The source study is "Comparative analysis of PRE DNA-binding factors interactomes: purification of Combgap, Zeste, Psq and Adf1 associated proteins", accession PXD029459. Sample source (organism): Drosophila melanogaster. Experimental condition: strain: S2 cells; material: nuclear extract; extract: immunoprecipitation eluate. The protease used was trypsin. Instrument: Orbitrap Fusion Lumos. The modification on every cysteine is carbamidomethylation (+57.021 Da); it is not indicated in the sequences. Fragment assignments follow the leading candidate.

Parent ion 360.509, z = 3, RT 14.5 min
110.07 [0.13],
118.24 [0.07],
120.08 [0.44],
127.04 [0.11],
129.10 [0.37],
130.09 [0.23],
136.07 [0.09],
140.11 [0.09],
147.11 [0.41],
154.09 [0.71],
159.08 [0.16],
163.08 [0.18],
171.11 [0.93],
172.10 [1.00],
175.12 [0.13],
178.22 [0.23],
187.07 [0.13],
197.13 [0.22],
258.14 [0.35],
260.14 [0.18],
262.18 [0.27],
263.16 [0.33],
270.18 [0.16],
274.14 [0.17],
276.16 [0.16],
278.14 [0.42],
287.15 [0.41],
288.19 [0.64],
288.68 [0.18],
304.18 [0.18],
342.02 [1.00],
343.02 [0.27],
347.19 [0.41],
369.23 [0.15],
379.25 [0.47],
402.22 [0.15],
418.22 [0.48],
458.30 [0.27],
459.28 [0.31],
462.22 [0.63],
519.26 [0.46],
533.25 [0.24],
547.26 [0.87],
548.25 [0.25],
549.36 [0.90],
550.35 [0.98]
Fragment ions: 147.11 = y1 +K, 276.16 = y2 +E, 347.19 = y3 +A, 462.22 = y4 +D, 304.18 = b2 +FR, 418.22 = b3 +N, 547.26 = b4 +E, 274.14 = b4++, 129.10 = y1-H2O, 130.09 = y1-NH3, 258.14 = y2-H2O, 287.15 = b2-NH3, 120.08 = F immonium
Best match: FRNEADAEK
Confidence in the match: 0.99
Modifications: none; Formula: C45H70N14O17; From protein: Splicing factor U2af 38 kDa subunit (U2af38, Q94535); Organism: Drosophila melanogaster; Precursor neutral mass: 1078.505 Da; Stretches of unproven order: F1-R2